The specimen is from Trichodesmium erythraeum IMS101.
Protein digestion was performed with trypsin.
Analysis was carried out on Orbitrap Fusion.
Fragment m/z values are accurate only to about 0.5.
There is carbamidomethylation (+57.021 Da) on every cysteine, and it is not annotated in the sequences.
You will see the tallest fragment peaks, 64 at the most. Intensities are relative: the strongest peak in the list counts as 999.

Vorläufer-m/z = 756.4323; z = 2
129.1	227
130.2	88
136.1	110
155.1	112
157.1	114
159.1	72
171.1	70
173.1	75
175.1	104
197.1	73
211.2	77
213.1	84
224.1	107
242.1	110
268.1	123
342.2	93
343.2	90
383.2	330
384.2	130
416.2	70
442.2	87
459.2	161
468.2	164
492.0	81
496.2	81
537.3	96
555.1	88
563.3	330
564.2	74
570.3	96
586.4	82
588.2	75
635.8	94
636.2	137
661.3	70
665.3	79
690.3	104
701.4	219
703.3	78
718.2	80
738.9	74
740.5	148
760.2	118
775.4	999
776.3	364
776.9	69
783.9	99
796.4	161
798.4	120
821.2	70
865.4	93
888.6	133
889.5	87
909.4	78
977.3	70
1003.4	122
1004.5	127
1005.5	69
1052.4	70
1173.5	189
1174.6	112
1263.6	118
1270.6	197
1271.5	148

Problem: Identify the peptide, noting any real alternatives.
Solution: KLPGLDIPDFLQR
Assignment confidence: high, 99%
Next best: none found

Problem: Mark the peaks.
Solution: 775.4 is y6, 776.3 is y6 iso1, 563.3 is y4, 1270.6 is y11, 1173.5 is y10, 1271.5 is y11 iso1, 636.2 is y11(2+), 888.6 is y7, 1003.4 is y8, 157.1 is y1-18, 1174.6 is y10 iso1, 242.1 is b2, 224.1 is b2-18, 175.1 is y1, 889.5 is y7 iso1, 564.2 is y4 iso1, 661.3 is y5-17, 416.2 is y3

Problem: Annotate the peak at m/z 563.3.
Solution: The identity of the m/z 563.3 peak is y4: the last 4 residues (FLQR), charge 1+.

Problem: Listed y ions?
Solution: y1, y3, y4, y6, y7, y8, y10 and y11.

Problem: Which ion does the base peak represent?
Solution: m/z 775.4 is labelled y6, which refers to the last 6 residues (PDFLQR), charge 1+.